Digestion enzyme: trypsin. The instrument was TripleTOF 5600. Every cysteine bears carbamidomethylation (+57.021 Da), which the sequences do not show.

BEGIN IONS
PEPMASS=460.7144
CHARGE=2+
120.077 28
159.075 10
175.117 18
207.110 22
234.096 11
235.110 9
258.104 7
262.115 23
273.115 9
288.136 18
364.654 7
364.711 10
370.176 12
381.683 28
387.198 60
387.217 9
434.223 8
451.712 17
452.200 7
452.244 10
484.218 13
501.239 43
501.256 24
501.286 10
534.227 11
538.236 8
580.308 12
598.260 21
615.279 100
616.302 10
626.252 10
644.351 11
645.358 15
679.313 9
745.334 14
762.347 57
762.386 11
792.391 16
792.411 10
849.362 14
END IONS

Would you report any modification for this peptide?
No, nothing to report.

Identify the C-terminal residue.
Arginine, R.

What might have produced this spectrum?
ASFNNPDR
Estimated probability: 99%
Alternative assignments: none close

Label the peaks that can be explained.
120.077 Imm-F, 159.075 b2, 175.117 y1, 262.115 internal-FN, 273.115 y2-NH3, 288.136 b3-H2O, 381.683 y6++, 387.198 y3, 451.712 precursor-H2O++, 452.200 precursor-NH3++, 484.218 y4-NH3, 501.239 y4, 534.227 b5, 598.260 y5-NH3, 615.279 y5, 762.347 y6

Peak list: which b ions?
b2 and b5.

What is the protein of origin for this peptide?
UV excision repair protein RAD23 homolog B (RAD23B, P54727), residues 213 to 220.

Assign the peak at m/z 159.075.
That's b2 at m/z 159.075, in other words the first 2 residues (AS), charge 1+.